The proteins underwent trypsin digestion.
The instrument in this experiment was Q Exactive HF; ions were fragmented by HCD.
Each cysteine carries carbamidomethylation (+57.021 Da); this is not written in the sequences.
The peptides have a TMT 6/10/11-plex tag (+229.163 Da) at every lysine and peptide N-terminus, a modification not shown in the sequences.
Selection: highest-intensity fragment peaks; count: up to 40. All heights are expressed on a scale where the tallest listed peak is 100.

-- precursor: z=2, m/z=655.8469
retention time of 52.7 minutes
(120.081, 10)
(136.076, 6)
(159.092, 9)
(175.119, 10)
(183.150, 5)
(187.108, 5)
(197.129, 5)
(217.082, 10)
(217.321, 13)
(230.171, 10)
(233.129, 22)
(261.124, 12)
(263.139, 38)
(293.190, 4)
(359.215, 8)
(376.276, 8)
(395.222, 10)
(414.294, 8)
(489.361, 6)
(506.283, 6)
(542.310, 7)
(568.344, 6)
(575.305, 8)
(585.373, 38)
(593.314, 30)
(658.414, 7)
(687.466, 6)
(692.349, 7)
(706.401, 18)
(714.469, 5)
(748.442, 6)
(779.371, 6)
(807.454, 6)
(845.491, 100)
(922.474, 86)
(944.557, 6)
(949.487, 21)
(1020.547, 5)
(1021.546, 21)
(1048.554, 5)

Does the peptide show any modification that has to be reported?
Nope.

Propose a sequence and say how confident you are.
EFADSLGVPF
Confidence in the match: 99%

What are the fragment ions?
120.08 is imm(F); 230.17 is tag ion; 263.14 is y2; 359.22 is b1; 506.28 is b2; 692.35 is b4; 779.37 is b5; 949.49 is b7; 1048.55 is b8

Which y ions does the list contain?
y2.

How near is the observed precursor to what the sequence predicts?
Calculated m/z 655.8451 implies an error of +2.7 ppm.